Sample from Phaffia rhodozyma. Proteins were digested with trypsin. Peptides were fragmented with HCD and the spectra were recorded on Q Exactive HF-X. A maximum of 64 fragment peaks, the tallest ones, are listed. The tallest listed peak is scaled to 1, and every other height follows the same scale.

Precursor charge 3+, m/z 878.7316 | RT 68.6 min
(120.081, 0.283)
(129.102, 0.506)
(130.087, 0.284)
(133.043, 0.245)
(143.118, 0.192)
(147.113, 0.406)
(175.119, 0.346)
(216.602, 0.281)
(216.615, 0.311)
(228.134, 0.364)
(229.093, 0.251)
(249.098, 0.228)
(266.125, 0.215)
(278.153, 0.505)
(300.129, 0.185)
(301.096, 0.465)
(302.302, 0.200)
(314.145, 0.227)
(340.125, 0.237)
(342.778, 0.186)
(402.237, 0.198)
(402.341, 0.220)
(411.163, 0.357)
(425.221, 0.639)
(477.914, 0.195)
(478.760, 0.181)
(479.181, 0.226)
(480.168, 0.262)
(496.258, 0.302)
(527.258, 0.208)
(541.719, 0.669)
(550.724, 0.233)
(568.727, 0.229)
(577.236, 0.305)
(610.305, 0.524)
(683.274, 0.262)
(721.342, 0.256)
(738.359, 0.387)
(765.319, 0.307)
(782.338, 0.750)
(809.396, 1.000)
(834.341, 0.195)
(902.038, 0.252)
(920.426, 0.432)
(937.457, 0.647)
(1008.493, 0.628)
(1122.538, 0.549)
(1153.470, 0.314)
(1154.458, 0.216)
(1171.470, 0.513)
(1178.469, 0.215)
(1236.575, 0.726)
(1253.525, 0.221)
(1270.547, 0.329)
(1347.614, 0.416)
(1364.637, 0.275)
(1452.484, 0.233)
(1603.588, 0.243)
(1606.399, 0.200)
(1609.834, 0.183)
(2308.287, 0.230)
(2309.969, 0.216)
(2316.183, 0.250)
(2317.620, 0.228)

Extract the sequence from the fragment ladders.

Given a precursor m/z of 878.7316 and a charge of 3+, the neutral mass equals 2633.173 Da.

The y series goes from the C-terminus, and its starting value is water plus a proton (19.018):
y1 147.113: +128.095 = K
y2 278.153: +131.040 = M
y3 425.221: +147.068 = F
y4 496.258: +71.037 = A
y5 610.305: +114.047 = N
y6 738.359: +128.054 = Q
y7 809.396: +71.037 = A
y8 937.457: +128.061 = Q
y9 1008.493: +71.036 = A
y10 1122.538: +114.045 = N
y11 1236.575: +114.037 = N
y12 1364.637: +128.062 = Q
From the final y ion to the full peptide (MH+): 1269.54 = a gap, left open

b-ion ladder, read starting at the N-terminus, from a single proton (1.007):
b2 266.125: +265.118 = a gap (could be H + Q, in either order)
b ion 683.274: +417.149 = a gap, left open
b ion 782.338: +99.064 = V
b ion 1171.470: +389.132 = a gap, left open
b ion 1270.547: +99.077 = V

From these steps alone: [265.118][417.149]V[389.132]VQNNAQAQNAFMK.

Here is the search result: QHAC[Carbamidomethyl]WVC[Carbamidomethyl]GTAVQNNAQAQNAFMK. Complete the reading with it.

- QH: calculated 265.117, observed 265.118
- AC[Carbamidomethyl]W: calculated 417.147, observed 417.149
- C[Carbamidomethyl]GTA: calculated 389.137, observed 389.132
The whole peptide comes to 2633.169 Da, against 2633.173 measured.

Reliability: secure
Identified fragments:
809.396 → y7
782.338 → b6
1236.575 → y11
541.719 → b9-H2O++
937.457 → y8
425.221 → y3
1008.493 → y9
1122.538 → y10
610.305 → y5
1171.470 → b10
129.102 → y1-H2O
278.153 → y2
920.426 → y8-NH3
1347.614 → y12-NH3
147.113 → y1
738.359 → y6
228.134 → internal-VQ
1270.547 → b11
1153.470 → b10-H2O
765.319 → b6-NH3
577.236 → b10-H2O++
496.258 → y4
130.087 → y1-NH3
120.081 → F immonium
1364.637 → y12
683.274 → b5
480.168 → b4-NH3
229.093 → internal-NN
133.043 → C(cam) immonium
550.724 → b9++
249.098 → b4++
314.145 → internal-NAQ
479.181 → b4-H2O
1253.525 → b11-NH3
1154.458 → b10-NH3
266.125 → b2
300.129 → internal-NNA